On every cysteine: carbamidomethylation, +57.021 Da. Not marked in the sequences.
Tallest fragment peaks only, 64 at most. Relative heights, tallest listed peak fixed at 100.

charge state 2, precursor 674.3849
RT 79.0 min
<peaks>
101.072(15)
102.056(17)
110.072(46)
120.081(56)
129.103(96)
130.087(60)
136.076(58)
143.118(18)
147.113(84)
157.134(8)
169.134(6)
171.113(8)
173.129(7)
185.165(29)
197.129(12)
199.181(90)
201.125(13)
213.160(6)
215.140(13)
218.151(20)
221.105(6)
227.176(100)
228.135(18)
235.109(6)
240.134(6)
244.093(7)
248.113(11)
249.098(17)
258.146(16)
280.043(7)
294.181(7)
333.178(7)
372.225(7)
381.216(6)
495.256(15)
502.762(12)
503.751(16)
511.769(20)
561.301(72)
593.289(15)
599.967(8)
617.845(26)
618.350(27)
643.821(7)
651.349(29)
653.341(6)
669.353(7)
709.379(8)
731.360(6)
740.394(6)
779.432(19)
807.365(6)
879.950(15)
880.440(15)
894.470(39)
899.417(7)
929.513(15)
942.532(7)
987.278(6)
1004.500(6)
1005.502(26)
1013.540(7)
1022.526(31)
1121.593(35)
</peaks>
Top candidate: ILVQDKGVNSFK, probability 99%
Modified residues: none; Formula: C61H102N16O18; Calculated monoisotopic mass: 1346.7558 Da; Precursor mass error: -0.4 ppm; Matched intensity: 65%; Taxon: Homo sapiens; Precursor neutral mass: 1346.755 Da; Order not shown by the fragments: D5-K6, G7-V8
Fragment assignments:
imm(Q) 101.072
imm(F) 120.081
y1-H2O 129.103
y1-NH3 130.087
y1 147.113
int. LV-CO 185.165
a2 199.181
int. LV 213.160
b2 227.176
int. VQ 228.135
int. SF 235.109
int. QD 244.093
y2 294.181
y3 381.216
y4 495.256
y9-H2O^2 502.762
y9^2 511.769
y10^2 561.301
y11^2 617.845
y11^2 isotope 618.350
y6 651.349
y8 894.470
y9-NH3 1005.502
y9 1022.526
y10 1121.593

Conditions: The specimen is from Homo sapiens. Recorded for this sample: method: Q Exactive, LC-MS/MS. Peptides were generated by digestion with trypsin. For these spectra the fragmentation method was HCD.